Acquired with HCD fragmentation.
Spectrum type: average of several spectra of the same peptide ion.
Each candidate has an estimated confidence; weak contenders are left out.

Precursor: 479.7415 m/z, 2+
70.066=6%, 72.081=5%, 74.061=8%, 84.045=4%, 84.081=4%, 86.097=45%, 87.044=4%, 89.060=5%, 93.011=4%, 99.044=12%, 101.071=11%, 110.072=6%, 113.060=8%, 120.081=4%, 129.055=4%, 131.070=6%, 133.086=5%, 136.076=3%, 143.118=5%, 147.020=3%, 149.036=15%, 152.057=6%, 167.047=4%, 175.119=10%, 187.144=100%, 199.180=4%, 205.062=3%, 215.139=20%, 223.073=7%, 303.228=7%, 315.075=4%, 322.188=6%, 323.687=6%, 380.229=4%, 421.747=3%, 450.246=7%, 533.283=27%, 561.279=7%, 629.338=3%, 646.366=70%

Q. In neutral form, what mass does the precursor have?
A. 957.468 Da, from (m/z − 1.00728) × 2.

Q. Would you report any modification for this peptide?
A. Yes, the peptide carries phosphorylation on T4.

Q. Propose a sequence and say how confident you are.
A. TLLT(+79.97)QFR, 99%

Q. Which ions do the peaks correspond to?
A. a1 74.061 | immonium Q-NH3 84.045 | immonium L/I 86.097 | immonium Q 101.071 | immonium F 120.081 | y1 175.119 | a2 187.144 | b2 215.139 | y2 322.188 | y5-H3PO4++ 323.687 | y6-H3PO4++ 380.229 | y3 450.246 | y4-H3PO4 533.283 | y5-H3PO4 646.366

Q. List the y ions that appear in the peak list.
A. y1, y2 and y3.

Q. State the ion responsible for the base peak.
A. m/z 187.144 = a2; the first 2 residues (TL), charge 1+, minus CO.